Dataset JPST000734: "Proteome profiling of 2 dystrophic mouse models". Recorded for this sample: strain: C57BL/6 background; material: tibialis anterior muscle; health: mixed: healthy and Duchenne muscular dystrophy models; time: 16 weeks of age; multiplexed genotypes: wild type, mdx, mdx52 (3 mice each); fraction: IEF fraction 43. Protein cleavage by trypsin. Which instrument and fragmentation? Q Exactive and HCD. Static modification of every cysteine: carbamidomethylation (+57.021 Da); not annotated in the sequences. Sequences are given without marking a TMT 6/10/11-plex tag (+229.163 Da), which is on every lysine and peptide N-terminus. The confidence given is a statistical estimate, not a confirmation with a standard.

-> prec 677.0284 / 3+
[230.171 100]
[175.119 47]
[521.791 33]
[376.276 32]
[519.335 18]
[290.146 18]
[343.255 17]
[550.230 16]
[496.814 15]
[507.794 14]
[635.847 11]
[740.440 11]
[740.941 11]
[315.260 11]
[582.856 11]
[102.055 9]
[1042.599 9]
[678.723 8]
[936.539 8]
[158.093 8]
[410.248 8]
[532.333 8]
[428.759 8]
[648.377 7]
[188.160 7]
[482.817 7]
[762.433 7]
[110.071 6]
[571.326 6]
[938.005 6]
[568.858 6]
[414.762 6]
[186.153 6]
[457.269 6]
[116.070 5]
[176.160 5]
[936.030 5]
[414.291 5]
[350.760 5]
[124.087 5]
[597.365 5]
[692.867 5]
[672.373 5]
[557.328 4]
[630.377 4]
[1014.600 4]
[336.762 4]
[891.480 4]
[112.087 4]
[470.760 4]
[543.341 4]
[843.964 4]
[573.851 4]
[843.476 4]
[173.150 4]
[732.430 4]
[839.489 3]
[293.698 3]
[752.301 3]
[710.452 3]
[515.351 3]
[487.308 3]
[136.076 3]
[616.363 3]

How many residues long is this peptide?
13 amino acid residues.

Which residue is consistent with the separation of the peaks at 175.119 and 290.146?
It works out to 115.027, which fits aspartate (D) (residue mass 115.027).

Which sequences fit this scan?
1) LKYEATISDMEDR - 99%

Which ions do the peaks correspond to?
| m/z | ion |
|---|---|
| 102.06 | imm(E) |
| 112.09 | imm(R-NH3) |
| 136.08 | imm(Y) |
| 158.09 | y1-NH3 |
| 175.12 | y1 |
| 230.17 | cleaved tag |
| 290.15 | y2 |
| 315.26 | a1 |
| 343.26 | b1 |
| 350.76 | b2 2+ |
| 496.81 | b4 2+ |
| 532.33 | b5 2+ |
| 550.23 | y4 |
| 573.85 | b6-H2O 2+ |
| 582.86 | b6 2+ |